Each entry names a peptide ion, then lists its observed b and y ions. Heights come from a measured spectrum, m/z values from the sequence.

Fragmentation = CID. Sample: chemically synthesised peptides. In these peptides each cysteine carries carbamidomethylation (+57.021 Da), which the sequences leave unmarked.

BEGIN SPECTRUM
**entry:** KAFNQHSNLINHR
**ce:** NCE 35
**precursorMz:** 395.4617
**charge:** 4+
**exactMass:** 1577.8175
142.745  1 "y3+++" | 156.593  18 "y2++"
174.108  2 "b3++" | 175.119  64 "y1"
180.440  1 "y4+++" | 200.139  8 "b2"
213.614  56 "y3++" | 218.134  2 "y5+++"
231.129  6 "b4++" | 256.149  2 "y6+++"
270.156  26 "y4++" | 295.158  7 "b5++"
312.178  97 "y2" | 326.698  24 "y5++"
330.846  46 "y8+++" | 347.208  16 "b3"
347.514  16 "b9+++" | 363.688  33 "b6++"
373.532  13 "y9+++" | 385.209  8 "b10+++"
407.204  17 "b7++" | 411.546  21 "y10+++"
423.223  4 "b11+++" | 426.221  999 "y3"
427.236  421 "y7++" | 461.251  198 "b4"
468.909  25 "b12+++" | 539.305  74 "y4"
559.794  26 "y9++" | 577.309  46 "b10++"
589.309  11 "b5" | 616.816  149 "y10++"
634.331  20 "b11++" | 652.389  9 "y5"
690.350  15 "y11++" | 726.368  3 "b6"
766.432  4 "y6" | 813.400  1 "b7"
853.464  3 "y7" | 927.443  1 "b8"
990.523  1 "y8" | 1040.527  1 "b9"
END SPECTRUM

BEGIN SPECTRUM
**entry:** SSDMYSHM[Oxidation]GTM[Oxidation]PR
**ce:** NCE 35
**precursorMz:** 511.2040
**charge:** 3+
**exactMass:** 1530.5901
175.071  132 "b2" | 175.119  132 "y1"
210.107  1 "y3++" | 272.172  96 "y2"
290.098  116 "b3" | 362.659  16 "y6++"
404.650  14 "b7++" | 419.207  22 "y3"
421.139  60 "b4" | 431.189  65 "y7++"
474.705  305 "y8++" | 478.168  49 "b8++"
506.679  36 "b9++" | 520.255  14 "y4"
556.237  563 "y9++" | 557.202  64 "b10++"
577.276  16 "y5" | 584.202  67 "b5"
621.757  272 "y10++" | 630.720  23 "b11++"
671.234  35 "b6" | 679.247  999 "b12++"
679.270  999 "y11++" | 722.786  116 "y12++"
724.312  27 "y6" | 808.293  4 "b7"
861.371  1 "y7" | 948.403  1 "y8"
1012.350  1 "b9"
END SPECTRUM

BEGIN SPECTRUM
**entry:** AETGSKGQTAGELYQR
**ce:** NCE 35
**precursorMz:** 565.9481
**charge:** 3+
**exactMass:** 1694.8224
175.119  19 "y1" | 201.087  69 "b2"
233.624  4 "y3++" | 290.166  20 "y4++"
302.135  27 "b3" | 303.178  55 "y2"
316.156  1 "b7++" | 354.687  13 "y5++"
359.156  7 "b4" | 380.185  8 "b8++"
383.198  49 "y6++" | 418.717  43 "y7++"
430.709  29 "b9++" | 446.188  12 "b5"
466.228  465 "b10++" | 466.241  465 "y3"
469.241  44 "y8++" | 494.738  38 "b11++"
533.270  26 "y9++" | 559.260  12 "b12++"
574.283  15 "b6" | 579.325  174 "y4"
615.802  233 "b13++" | 625.828  10 "y11++"
631.305  5 "b7" | 669.344  34 "y12++"
697.855  146 "y13++" | 708.367  67 "y5"
748.379  999 "y14++" | 759.363  25 "b8"
761.363  88 "b15++" | 765.389  375 "y6"
812.900  3 "y15++" | 836.426  42 "y7"
860.411  18 "b9" | 931.448  23 "b10"
937.474  15 "y8" | 988.469  7 "b11"
1065.532  1 "y9" | 1117.512  10 "b12"
1122.554  1 "y10" | 1230.596  1 "b13"
1393.659  1 "b14" | 1394.702  1 "y13"
END SPECTRUM

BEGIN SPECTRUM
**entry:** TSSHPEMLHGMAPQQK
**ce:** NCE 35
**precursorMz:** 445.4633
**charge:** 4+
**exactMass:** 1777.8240
138.089  1 "y2++" | 147.113  6 "y1"
189.087  46 "b2" | 202.119  1 "y3++"
207.093  6 "b4++" | 250.645  20 "y4++"
275.171  5 "y2" | 276.119  4 "b3"
286.164  8 "y5++" | 320.140  8 "b6++"
337.180  2 "y9+++" | 340.824  26 "b9+++"
359.831  31 "b10+++" | 380.195  13 "y7++"
403.511  71 "b11+++" | 413.178  54 "b4"
448.724  3 "y8++" | 456.225  505 "y12+++"
459.541  2 "b13+++" | 500.283  71 "y4"
501.911  45 "y13+++" | 502.227  45 "b14+++"
505.266  4 "y9++" | 510.231  1 "b5"
510.732  28 "b9++" | 530.922  999 "y14+++"
539.243  20 "b10++" | 571.320  80 "y5"
604.763  12 "b11++" | 635.308  13 "y11++"
639.273  1 "b6" | 640.282  34 "b12++"
683.834  218 "y12++" | 688.808  7 "b13++"
702.360  14 "y6" | 752.837  13 "b14++"
759.382  38 "y7" | 770.314  2 "b7"
839.395  1 "y15++" | 883.398  3 "b8"
896.441  1 "y8" | 1009.525  1 "y9"
1020.457  1 "b9" | 1140.565  1 "y10"
1279.556  1 "b12"
END SPECTRUM

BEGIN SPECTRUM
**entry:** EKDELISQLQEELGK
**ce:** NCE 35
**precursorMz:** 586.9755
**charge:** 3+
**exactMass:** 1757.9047
187.090  5 "b3++" | 204.134  100 "y2"
258.145  8 "b2" | 288.155  3 "y5++"
317.218  85 "y3" | 352.185  38 "y6++"
364.695  30 "b6++" | 373.172  5 "b3"
408.211  19 "b7++" | 408.727  151 "y7++"
446.261  87 "y4" | 472.240  260 "b8++"
472.756  260 "y8++" | 502.214  18 "b4"
516.272  999 "y9++" | 528.782  302 "b9++"
572.814  134 "y10++" | 575.304  542 "y5"
615.298  61 "b5" | 629.356  27 "y11++"
657.333  65 "b11++" | 693.877  12 "y12++"
703.362  593 "y6" | 721.854  224 "b12++"
728.383  277 "b6" | 751.391  14 "y13++"
778.396  284 "b13++" | 806.907  57 "b14++"
815.415  50 "b7" | 815.438  50 "y14++"
816.446  273 "y7" | 943.473  156 "b8"
944.505  120 "y8" | 1031.537  108 "y9"
1056.557  35 "b9" | 1144.621  3 "y10"
1184.616  9 "b10" | 1313.658  1 "b11"
1442.701  1 "b12"
END SPECTRUM

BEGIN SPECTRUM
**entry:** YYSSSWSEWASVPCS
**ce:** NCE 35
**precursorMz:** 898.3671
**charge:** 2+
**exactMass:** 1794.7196
266.081  5 "y2" | 327.134  12 "b2"
363.133  474 "y3" | 414.166  6 "b3"
462.202  32 "y4" | 501.198  8 "b4"
549.234  44 "y5" | 588.230  39 "b5"
620.271  84 "y6" | 774.309  86 "b6"
806.350  128 "y7" | 861.341  50 "b7"
935.393  15 "y8" | 990.384  66 "b8"
1022.425  58 "y9" | 1176.463  91 "b9"
1208.504  5 "y10" | 1247.500  139 "b10"
1295.536  16 "y11" | 1334.532  43 "b11"
1382.568  1 "y12" | 1433.601  999 "b12"
1469.600  4 "y13" | 1530.654  12 "b13"
1632.663  2 "y14" | 1690.684  2 "b14"
END SPECTRUM

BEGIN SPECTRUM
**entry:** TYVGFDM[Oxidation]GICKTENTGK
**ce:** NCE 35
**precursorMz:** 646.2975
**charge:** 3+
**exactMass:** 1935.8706
265.118  106 "b2" | 305.182  15 "y3"
325.161  4 "y6++" | 364.187  38 "b3"
389.209  5 "y7++" | 419.225  14 "y4"
421.208  7 "b4" | 469.224  19 "y8++"
548.267  3 "y5" | 554.277  10 "y10++"
568.277  15 "b5" | 627.794  32 "y11++"
683.304  4 "b6" | 685.308  46 "y12++"
695.312  1 "b12++" | 758.842  67 "y13++"
759.834  6 "b13++" | 787.353  350 "y14++"
830.339  3 "b7" | 836.887  999 "y15++"
867.379  1 "b15++" | 887.360  3 "b8"
895.890  4 "b16++" | 918.419  9 "y16++"
937.441  2 "y8" | 1000.444  4 "b9"
1050.525  1 "y9" | 1107.546  1 "y10"
1160.475  1 "b10" | 1254.582  1 "y11"
END SPECTRUM

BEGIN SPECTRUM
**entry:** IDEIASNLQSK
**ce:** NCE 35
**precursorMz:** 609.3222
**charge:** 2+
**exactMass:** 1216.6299
229.118  174 "b2" | 234.145  129 "y2"
295.169  28 "y5++" | 338.685  12 "y6++"
358.161  354 "b3" | 362.203  59 "y3"
374.203  23 "y7++" | 471.245  275 "b4"
475.287  132 "y4" | 495.267  420 "y9++"
542.282  320 "b5" | 589.330  287 "y5"
629.314  57 "b6" | 676.362  570 "y6"
743.357  304 "b7" | 747.400  999 "y7"
856.441  170 "b8" | 860.484  273 "y8"
984.500  143 "b9" | 989.526  859 "y9"
1071.532  67 "b10" | 1104.553  78 "y10"
END SPECTRUM

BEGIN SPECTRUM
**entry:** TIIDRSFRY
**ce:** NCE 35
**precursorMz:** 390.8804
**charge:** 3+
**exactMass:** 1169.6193
182.081  12 "y1" | 215.139  83 "b2"
243.129  1 "y3++" | 286.645  2 "y4++"
300.179  1 "b5++" | 328.223  2 "b3"
338.182  16 "y2" | 343.695  1 "b6++"
364.696  6 "y5++" | 417.229  1 "b7++"
422.209  24 "y6++" | 443.250  2 "b4"
478.751  999 "y7++" | 485.251  1 "y3"
535.293  18 "y8++" | 572.283  1 "y4"
599.351  1 "b5"
END SPECTRUM

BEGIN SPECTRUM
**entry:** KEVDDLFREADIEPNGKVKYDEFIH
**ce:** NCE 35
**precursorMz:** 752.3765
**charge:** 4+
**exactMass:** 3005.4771
258.145  12 "b2" | 269.161  44 "y2"
273.140  3 "y4++" | 294.137  4 "b5++"
317.824  2 "y7+++" | 335.178  3 "b8+++"
350.847  7 "y8+++" | 357.213  22 "b3"
378.193  2 "b9+++" | 393.545  3 "y9+++"
401.872  5 "b10+++" | 412.185  11 "y6++"
416.229  20 "y3" | 424.213  13 "b7++"
440.214  9 "b11+++" | 472.240  90 "b4"
476.232  9 "y7++" | 482.917  21 "y12+++"
502.264  21 "b8++" | 520.923  13 "b13+++"
525.766  22 "y8++" | 525.932  22 "y13+++"
545.272  74 "y4" | 553.274  12 "b14+++"
563.626  9 "y14+++" | 566.785  19 "b9++"
587.267  103 "b5" | 589.814  39 "y9++"
602.304  59 "b10++" | 610.295  27 "b16+++"
618.325  45 "y10++" | 652.994  124 "b17+++"
659.817  310 "b11++" | 660.299  310 "y5"
668.662  28 "y17+++" | 675.346  45 "y11++"
686.016  144 "b18+++" | 700.351  29 "b6"
716.359  165 "b12++" | 720.695  84 "y18+++"
723.872  519 "y12++" | 728.715  115 "b19+++"
769.718  47 "y19+++" | 780.881  470 "b13++"
783.069  45 "b20+++" | 788.394  29 "y13++"
807.413  348 "y20+++" | 821.411  116 "b21+++"
823.362  166 "y6" | 829.407  24 "b14++"
844.936  238 "y14++" | 847.420  65 "b7"
864.426  81 "b22+++" | 884.098  149 "y22+++"
886.429  59 "b15++" | 902.449  58 "y15++"
913.448  152 "b23+++" | 917.120  398 "y23+++"
937.968  37 "y16++" | 951.143  999 "b24+++"
951.457  999 "y7" | 960.135  765 "y24+++"
978.987  61 "b17++" | 1002.489  28 "y17++"
1003.521  29 "b8" | 1028.521  65 "b18++"
1050.526  178 "y8" | 1080.540  20 "y18++"
1092.568  19 "b19++" | 1132.563  17 "b9"
1178.620  35 "y9" | 1203.600  6 "b10"
1210.616  3 "y20++" | 1235.642  15 "y10"
1268.129  1 "y21++" | 1296.135  8 "b22++"
1318.627  16 "b11" | 1325.643  2 "y22++"
1349.685  31 "y11" | 1369.669  3 "b23++"
1375.177  4 "y23++" | 1431.711  14 "b12"
1446.738  12 "y12" | 1560.754  24 "b13"
END SPECTRUM

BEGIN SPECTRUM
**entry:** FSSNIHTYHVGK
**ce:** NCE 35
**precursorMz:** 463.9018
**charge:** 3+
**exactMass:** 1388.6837
147.113  3 "y1" | 204.134  11 "y2"
220.634  2 "y4++" | 235.108  83 "b2"
302.166  1 "y5++" | 303.203  14 "y3"
322.140  1 "b3" | 343.666  21 "b6++"
352.690  17 "y6++" | 394.190  7 "b7++"
421.219  41 "y7++" | 436.183  8 "b4"
440.262  27 "y4" | 475.722  1 "b8++"
477.761  23 "y8++" | 534.783  40 "y9++"
544.251  32 "b9++" | 549.267  10 "b5"
578.299  999 "y10++" | 593.786  24 "b10++"
621.815  616 "y11++" | 622.296  489 "b11++"
686.326  12 "b6" | 704.373  42 "y6"
787.373  1 "b7" | 841.432  20 "y7"
950.437  2 "b8" | 954.516  2 "y8"
1068.558  1 "y9" | 1087.496  1 "b9"
END SPECTRUM

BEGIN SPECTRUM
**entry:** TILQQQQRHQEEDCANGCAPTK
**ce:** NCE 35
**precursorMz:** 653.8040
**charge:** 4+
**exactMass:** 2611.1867
215.139  56 "b2" | 248.160  25 "y2"
288.644  42 "y5++" | 317.155  42 "y6++"
328.223  32 "b3" | 345.213  218 "y3"
374.176  284 "y7++" | 378.544  15 "b9+++"
409.695  53 "y8++" | 416.250  238 "y4"
421.230  18 "b10+++" | 456.282  39 "b4"
464.244  19 "b11+++" | 489.710  82 "y9++"
507.259  62 "b12+++" | 539.552  85 "y14+++"
545.601  112 "b13+++" | 547.224  84 "y10++"
567.312  110 "b9++" | 576.281  446 "y5"
598.944  675 "b14+++" | 611.745  125 "y11++"
622.623  721 "b15+++" | 631.342  255 "b10++"
633.302  953 "y6" | 634.272  485 "y16+++"
660.638  77 "b16+++" | 676.266  26 "y12++"
679.645  366 "b17+++" | 695.863  63 "b11++"
712.399  259 "b6" | 740.296  17 "y13++"
747.345  999 "y7" | 756.668  44 "b19+++"
760.384  178 "b12++" | 762.331  40 "y19+++"
789.018  130 "b20+++" | 800.026  330 "y20+++"
808.825  106 "y14++" | 817.898  496 "b13++"
818.383  496 "y8" | 822.701  81 "b21+++"
837.720  67 "y21+++" | 840.457  91 "b7"
897.913  924 "b14++" | 933.432  887 "b15++"
978.413  24 "y9" | 990.453  125 "b16++"
996.559  27 "b8" | 1093.440  15 "y10"
1098.979  15 "b18++" | 1133.617  47 "b9"
1134.498  32 "b19++" | 1233.548  4 "b21++"
1390.719  6 "b11"
END SPECTRUM

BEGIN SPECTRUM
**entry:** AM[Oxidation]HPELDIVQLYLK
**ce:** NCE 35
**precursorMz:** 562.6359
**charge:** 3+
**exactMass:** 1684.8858
212.134  3 "y3++" | 219.080  6 "b2"
227.099  10 "b4++" | 260.197  104 "y2"
291.621  18 "b5++" | 332.705  78 "y5++"
348.163  49 "b6++" | 356.139  41 "b3"
382.239  246 "y6++" | 405.676  170 "b7++"
423.260  248 "y3" | 438.781  110 "y7++"
453.191  42 "b4" | 462.218  564 "b8++"
496.295  59 "y8++" | 511.752  514 "b9++"
536.344  365 "y4" | 575.782  109 "b10++"
582.234  55 "b5" | 617.358  8 "y10++"
632.324  360 "b11++" | 664.403  999 "y5"
695.318  93 "b6" | 713.855  476 "b12++"
734.414  39 "y12++" | 763.471  611 "y6"
770.397  691 "b13++" | 807.932  13 "y13++"
810.345  289 "b7" | 876.555  66 "y7"
923.429  457 "b8" | 991.582  41 "y8"
1022.498  61 "b9" | 1104.666  3 "y9"
1150.556  11 "b10" | 1263.640  2 "b11"
END SPECTRUM